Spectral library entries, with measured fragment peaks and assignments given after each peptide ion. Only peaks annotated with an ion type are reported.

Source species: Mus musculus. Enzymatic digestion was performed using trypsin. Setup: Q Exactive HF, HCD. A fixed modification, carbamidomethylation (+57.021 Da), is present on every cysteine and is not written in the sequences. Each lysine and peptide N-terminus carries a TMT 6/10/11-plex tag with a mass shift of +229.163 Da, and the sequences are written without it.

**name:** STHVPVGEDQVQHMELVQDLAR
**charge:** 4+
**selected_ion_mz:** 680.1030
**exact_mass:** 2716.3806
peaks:
101.071: 9 "imm(Q)"
102.055: 11 "imm(E)"
110.072: 95 "imm(H)"
175.119: 67 "y1"
230.170: 82 "whole tag"
278.158: 22 "b3^2"
317.202: 11 "b1"
359.240: 26 "y3"
400.239: 9 "b2-H2O"
418.250: 47 "b2"
527.314: 30 "a3"
537.298: 9 "b3-H2O"
555.309: 100 "b3"
602.325: 11 "y5"
626.382: 14 "a4"
654.376: 23 "b4"
701.394: 11 "y6"
814.478: 17 "y7"
943.520: 24 "y8"
1074.562: 29 "y9"
1211.621: 23 "y10"
1322.651: 8 "y11-NH3"
1339.677: 12 "y11"
//
Reliability: almost certain, 99%

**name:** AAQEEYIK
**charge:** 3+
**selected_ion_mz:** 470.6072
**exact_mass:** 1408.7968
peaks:
101.071: 3 "imm(Q)"
102.055: 34 "imm(E)"
136.076: 82 "imm(Y)"
230.170: 30 "whole tag"
241.082: 16 "int(EE-H2O)"
259.092: 3 "int(EE)"
273.212: 9 "a1"
301.207: 25 "b1"
344.249: 10 "a2"
359.249: 2 "y1-NH3"
372.245: 51 "b2"
376.276: 100 "y1"
472.308: 11 "a3"
483.276: 1 "b3-NH3"
489.360: 55 "y2"
500.303: 52 "b3"
601.351: 19 "a4"
612.319: 5 "b4-NH3"
629.346: 51 "b4"
652.424: 24 "y3"
730.394: 17 "a5"
741.361: 2 "b5-NH3"
758.389: 37 "b5"
763.456: 2 "y4-H2O"
781.467: 2 "y4"
893.458: 4 "a6"
921.452: 3 "b6"
//
Reliability: almost certain, 99%